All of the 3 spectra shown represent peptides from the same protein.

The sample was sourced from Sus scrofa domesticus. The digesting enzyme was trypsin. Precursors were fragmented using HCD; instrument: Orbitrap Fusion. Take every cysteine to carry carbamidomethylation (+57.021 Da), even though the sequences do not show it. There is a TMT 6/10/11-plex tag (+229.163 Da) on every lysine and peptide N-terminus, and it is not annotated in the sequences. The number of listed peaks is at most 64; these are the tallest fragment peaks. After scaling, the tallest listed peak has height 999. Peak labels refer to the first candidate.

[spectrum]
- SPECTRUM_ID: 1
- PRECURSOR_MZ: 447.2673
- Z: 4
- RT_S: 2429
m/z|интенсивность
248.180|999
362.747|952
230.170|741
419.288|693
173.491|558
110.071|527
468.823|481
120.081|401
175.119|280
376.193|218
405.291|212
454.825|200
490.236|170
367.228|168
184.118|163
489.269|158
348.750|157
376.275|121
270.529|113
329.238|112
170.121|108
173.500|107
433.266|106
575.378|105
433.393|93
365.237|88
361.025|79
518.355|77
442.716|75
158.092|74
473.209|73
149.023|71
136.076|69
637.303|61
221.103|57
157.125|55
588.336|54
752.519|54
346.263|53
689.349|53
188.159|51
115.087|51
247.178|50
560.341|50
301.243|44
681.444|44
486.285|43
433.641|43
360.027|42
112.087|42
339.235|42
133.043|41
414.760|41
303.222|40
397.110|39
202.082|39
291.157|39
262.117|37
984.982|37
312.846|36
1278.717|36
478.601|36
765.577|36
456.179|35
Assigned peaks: 175.119 y1 | 376.193 y3 | 490.236 y4 | 637.303 y5 | 367.228 b1 | 184.118 b1++ | 362.747 b2++ | 419.288 b3++ | 468.823 b4++ | 518.355 b5++ | 575.378 b6++ | 158.092 y1-NH3 | 473.209 y4-NH3 | 339.235 a1 | 202.082 int NS | 262.117 int NF | 110.071 H immonium | 112.087 R-NH3 immonium | 120.081 F immonium | 230.170 tag ion
Peptide call: HKLVVNFNSNR
ID confidence: very high

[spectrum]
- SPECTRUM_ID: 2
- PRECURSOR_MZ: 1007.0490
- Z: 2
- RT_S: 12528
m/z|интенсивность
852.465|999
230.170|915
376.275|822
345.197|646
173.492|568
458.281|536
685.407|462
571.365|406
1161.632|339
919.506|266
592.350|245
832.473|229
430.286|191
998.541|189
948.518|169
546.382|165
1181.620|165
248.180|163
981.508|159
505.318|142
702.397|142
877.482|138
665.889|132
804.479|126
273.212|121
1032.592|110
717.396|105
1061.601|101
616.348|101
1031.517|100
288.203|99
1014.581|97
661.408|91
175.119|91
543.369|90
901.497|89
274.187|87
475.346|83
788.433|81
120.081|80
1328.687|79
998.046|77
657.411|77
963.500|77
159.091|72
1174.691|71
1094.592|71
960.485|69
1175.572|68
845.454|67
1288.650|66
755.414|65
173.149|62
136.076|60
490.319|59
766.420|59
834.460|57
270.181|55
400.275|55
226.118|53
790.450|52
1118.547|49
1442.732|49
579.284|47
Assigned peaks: 376.275 y1 | 505.318 y2 | 592.350 y3 | 755.414 y4 | 852.465 y5 | 981.508 y6 | 1094.592 y7 | 1181.620 y8 | 1328.687 y9 | 1442.732 y10 | 345.197 b1 | 458.281 b2 | 571.365 b3 | 685.407 b4 | 832.473 b5 | 919.506 b6 | 1032.592 b7 | 1161.632 b8 | 834.460 y5-H2O | 963.500 y6-H2O | 901.497 b6-H2O | 1014.581 b7-H2O | 430.286 a2 | 543.369 a3 | 657.411 a4 | 804.479 a5 | 998.046 prec-H2O++ | 998.541 prec-NH3++ | 120.081 F immonium | 136.076 Y immonium | 230.170 tag ion
Peptide call: DLLNFSLEPYSEK
ID confidence: very high

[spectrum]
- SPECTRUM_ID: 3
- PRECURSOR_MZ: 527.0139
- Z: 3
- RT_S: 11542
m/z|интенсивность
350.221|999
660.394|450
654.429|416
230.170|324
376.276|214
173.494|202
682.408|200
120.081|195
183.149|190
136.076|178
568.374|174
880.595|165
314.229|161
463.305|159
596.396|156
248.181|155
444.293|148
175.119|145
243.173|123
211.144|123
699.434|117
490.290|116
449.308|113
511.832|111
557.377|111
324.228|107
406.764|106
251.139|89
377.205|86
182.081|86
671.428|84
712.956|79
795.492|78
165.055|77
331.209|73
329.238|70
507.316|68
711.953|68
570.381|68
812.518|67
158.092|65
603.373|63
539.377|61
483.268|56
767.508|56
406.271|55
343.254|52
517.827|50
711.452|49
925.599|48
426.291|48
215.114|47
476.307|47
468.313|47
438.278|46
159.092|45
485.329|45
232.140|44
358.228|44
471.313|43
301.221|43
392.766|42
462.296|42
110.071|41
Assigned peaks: 175.119 y1 | 232.140 y2 | 331.209 y3 | 444.293 y4 | 557.377 y5 | 654.429 y6 | 767.508 y7 | 880.595 y8 | 329.238 b1 | 243.173 b2++ | 699.434 b4 | 350.221 b4++ | 812.518 b5 | 406.764 b5++ | 925.599 b6 | 463.305 b6++ | 511.832 b7++ | 568.374 b8++ | 158.092 y1-NH3 | 215.114 y2-NH3 | 468.313 b2-NH3 | 682.408 b4-NH3 | 795.492 b5-NH3 | 183.149 int LP-CO | 211.144 int LP | 324.228 int LLP | 230.170 tag ion
Peptide call: VRVDLLPLLVGR
ID confidence: very high

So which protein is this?
Protein-glutamine gamma-glutamyltransferase 2 (TGM2, A0A0B8RZZ6).

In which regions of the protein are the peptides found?
DLLNFSLEPYSEK (528-540), VRVDLLPLLVGR (650-661), HKLVVNFNSNR (662-672).

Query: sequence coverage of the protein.
They cover 36 of 687 residues (5%).